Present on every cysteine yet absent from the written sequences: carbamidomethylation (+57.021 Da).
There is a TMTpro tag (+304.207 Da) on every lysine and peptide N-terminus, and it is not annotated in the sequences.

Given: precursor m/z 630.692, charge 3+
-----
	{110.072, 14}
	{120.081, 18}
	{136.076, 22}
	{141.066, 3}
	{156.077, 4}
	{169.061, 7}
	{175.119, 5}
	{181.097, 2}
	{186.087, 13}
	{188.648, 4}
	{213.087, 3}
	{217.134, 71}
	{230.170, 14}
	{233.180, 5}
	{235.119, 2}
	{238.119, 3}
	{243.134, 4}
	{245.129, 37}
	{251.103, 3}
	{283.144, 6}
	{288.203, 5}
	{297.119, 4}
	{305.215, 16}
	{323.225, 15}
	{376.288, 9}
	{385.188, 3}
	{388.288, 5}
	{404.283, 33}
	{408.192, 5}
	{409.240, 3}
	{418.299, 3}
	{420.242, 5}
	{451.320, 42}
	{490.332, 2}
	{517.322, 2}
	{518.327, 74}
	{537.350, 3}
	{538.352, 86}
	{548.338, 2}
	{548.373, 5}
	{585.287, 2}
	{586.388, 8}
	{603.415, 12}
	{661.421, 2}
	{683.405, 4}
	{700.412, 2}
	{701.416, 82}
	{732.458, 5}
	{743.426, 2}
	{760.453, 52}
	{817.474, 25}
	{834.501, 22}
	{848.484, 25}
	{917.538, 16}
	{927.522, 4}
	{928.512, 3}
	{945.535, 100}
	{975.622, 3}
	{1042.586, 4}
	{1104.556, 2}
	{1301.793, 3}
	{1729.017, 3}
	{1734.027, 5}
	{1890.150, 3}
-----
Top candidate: VNLEGQPFYSK
Probability: 99%
Modified residues: only the fixed ones; Formula: C75[13C]14H138N16[15N]4O24; Theoretical neutral mass: 1889.0544 Da; Protein: LIM domain-binding protein 3 (LDB3, A0A9F5J5J3); Position in protein: 337-347; Organism: Python bivittatus; Cleavage: one end was not made by the enzyme; Order not fixed by the main ion series: L3-E4
Peak annotations: 120.081 imm F, 136.076 imm Y, 186.087 internal GQ, 217.134 internal PF-CO, 243.134 internal LE, 245.129 internal PF, 251.103 internal YS, 305.215 tag ion, 376.288 a(1), 404.283 b(1), 408.192 internal PFY, 451.320 y(1), 490.332 a(2), 518.327 b(2), 538.352 y(2), 603.415 a(3), 683.405 y(3)-H2O, 701.416 y(3), 732.458 a(4), 743.426 b(4)-NH3, 760.453 b(4), 817.474 b(5), 848.484 y(4), 917.538 a(6), 927.522 b(6)-H2O, 928.512 b(6)-NH3, 945.535 b(6), 1042.586 b(7)

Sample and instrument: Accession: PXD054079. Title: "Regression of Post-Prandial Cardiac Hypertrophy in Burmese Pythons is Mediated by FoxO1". Species: Python bivittatus. Sample conditions: material: heart ventricle tissue; mixed: pooled feeding timepoints (TMT multiplex). Protease for the digest: trypsin. MS/MS acquired on Q Exactive HF-X. Where isotope peaks gave a fragment's charge, it was converted to its singly charged m/z.